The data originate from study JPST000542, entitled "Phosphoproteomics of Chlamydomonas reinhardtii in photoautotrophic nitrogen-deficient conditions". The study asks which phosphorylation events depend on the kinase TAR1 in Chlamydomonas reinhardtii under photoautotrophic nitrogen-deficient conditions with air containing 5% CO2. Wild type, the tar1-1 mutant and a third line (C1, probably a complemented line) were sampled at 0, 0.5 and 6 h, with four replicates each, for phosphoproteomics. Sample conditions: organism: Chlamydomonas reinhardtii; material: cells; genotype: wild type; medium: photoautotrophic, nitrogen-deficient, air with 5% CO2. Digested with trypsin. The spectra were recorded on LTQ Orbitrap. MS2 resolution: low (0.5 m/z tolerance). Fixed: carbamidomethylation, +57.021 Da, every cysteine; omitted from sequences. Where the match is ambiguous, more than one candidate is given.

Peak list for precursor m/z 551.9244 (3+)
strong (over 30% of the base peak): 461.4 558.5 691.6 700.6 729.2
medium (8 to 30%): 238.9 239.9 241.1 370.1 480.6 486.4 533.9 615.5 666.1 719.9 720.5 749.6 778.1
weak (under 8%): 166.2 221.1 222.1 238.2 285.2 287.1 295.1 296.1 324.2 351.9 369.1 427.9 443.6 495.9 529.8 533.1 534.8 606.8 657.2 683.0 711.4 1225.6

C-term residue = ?
The residue is arginine (R).

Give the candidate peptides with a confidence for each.
* VGS(ph)TNGVQEELERR | high, 90%
* VGST(ph)NGVQEELERR | very low, 10%
The fragments leave the site open.

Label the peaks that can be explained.
166.2 → y2²⁺
287.1 → y4²⁺
296.1 → a3
324.2 → b3
351.9 → y5²⁺
427.9 → b9-H3PO4²⁺
480.6 → y7²⁺
486.4 → y13-H3PO4³⁺
529.8 → y8²⁺
558.5 → y9²⁺
615.5 → y10²⁺
666.1 → y11²⁺
691.6 → b13-H3PO4²⁺
700.6 → y12-H3PO4²⁺
729.2 → y13-H3PO4²⁺
749.6 → y12²⁺
778.1 → y13²⁺
1225.6 → b12-H3PO4

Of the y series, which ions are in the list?
y2, y4, y5, y7, y8, y9, y10, y11, y12 and y13.

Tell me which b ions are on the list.
b3.